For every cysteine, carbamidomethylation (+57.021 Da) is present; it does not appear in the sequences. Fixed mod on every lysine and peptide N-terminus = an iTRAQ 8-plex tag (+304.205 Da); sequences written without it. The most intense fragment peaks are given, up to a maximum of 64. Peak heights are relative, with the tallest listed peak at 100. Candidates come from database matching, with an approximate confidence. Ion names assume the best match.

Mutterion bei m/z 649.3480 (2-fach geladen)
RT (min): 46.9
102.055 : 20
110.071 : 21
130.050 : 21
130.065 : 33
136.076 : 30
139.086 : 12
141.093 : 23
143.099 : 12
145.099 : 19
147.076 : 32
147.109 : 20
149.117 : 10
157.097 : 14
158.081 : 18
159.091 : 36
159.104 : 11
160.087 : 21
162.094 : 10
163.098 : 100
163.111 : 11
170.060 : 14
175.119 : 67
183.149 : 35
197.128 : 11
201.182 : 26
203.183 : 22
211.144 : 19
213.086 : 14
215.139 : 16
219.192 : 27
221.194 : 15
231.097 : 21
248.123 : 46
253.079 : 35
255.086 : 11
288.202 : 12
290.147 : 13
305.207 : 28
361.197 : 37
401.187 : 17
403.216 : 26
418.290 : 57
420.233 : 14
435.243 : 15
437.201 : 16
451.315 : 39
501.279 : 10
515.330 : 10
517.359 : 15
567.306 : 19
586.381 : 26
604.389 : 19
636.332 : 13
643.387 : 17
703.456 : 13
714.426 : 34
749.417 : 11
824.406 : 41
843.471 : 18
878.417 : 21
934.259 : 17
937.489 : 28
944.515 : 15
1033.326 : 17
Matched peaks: 147.076 y1 +Q, 248.123 y2 +T, 567.306 b2 +FD, 824.406 b5 +AGE, 937.489 b6 +L, 130.050 y1-NH3, 231.097 y2-NH3, 102.055 imm(E)
Candidate sequences:
#1 FDAGELITQ - 80%

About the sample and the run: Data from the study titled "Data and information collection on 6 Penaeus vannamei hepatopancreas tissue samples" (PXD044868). The sample material stems from Penaeus vannamei. Sample details: material: hepatopancreas; treatment: white spot syndrome virus infection; time: 12 h post infection. Enzyme: trypsin. The instrument in this experiment was Q Exactive HF.